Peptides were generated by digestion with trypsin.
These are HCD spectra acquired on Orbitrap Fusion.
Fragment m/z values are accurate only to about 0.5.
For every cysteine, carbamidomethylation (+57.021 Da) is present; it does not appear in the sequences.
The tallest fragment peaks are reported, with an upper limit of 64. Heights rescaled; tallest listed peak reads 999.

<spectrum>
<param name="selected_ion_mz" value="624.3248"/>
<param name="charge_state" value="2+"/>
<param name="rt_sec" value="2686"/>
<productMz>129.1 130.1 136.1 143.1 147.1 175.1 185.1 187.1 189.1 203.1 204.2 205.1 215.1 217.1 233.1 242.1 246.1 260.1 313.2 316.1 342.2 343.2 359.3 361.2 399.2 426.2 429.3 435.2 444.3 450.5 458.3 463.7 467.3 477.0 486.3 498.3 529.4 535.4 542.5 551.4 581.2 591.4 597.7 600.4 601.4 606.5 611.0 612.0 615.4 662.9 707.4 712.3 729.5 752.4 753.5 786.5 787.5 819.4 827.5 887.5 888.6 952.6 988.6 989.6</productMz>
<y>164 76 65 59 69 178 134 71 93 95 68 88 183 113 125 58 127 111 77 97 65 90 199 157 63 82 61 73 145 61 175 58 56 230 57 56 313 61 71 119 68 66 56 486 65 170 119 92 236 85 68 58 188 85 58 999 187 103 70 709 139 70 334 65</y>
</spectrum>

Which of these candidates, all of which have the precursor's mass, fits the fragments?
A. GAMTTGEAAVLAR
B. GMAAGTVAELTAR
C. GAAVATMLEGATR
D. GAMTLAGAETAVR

The peptide is GAMTTGEAAVLAR (A).

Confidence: high
Assigned peaks:
mz,ion
175.1,y1
246.1,y2
359.3,y3
458.3,y4
529.4,y5
600.4,y6
729.5,y7
786.5,y8
887.5,y9
988.6,y10
129.1,b2
260.1,b3
361.2,b4
342.2,y3-NH3
551.4,y11-H2O++
242.1,b3-H2O
343.2,b4-H2O
444.3,b5-H2O or y9++
615.4,p-H2O++
601.4,y6 M+1
787.5,y8 M+1
888.6,y9 M+1
989.6,y10 M+1